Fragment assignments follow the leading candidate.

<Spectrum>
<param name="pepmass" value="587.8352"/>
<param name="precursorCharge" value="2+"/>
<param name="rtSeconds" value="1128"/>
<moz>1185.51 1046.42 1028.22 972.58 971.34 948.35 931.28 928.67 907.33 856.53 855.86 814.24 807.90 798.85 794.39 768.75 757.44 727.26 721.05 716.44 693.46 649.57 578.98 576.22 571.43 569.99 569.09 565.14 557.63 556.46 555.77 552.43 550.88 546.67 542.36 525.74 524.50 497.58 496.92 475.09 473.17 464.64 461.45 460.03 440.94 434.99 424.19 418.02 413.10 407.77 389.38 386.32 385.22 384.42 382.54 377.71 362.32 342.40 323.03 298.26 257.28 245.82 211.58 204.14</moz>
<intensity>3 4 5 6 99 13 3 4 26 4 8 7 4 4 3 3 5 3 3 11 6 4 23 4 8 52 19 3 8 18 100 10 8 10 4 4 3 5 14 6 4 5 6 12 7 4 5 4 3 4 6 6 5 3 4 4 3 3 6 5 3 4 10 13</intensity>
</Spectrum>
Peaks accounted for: 204.14 [y2]; 418.02 [y4]; 565.14 [y5]; 948.35 [y8]; 496.92 [b4]; 757.44 [b6]; 856.53 [b7]; 971.34 [b8]; 931.28 [y8-17]; 323.03 [b3-18]; 578.98 [parent-18^2+]
Call: LINRIM(+15.99)VDGK [confident]
Intensity explained: 28%
Backbone bonds with an ion: 6 of 9
Source protein: Small ribosomal subunit protein uS7 (rpsG, A0A2T5IPA7)
Position in protein: 26-35
Protein's organism: Trichococcus patagoniensis
Neutral mass: 1173.656 Da

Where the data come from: This sample is of Trichococcus patagoniensis origin. Sample details: strain: DSM 18806T; material: cells; treatment: growth at 30 °C; extract: French press lysate, in-gel tryptic digest; fraction: gel slice d. The digestion used trypsin. Which instrument and fragmentation? LTQ Orbitrap and CID. Fragment m/z values are accurate only to about 0.5.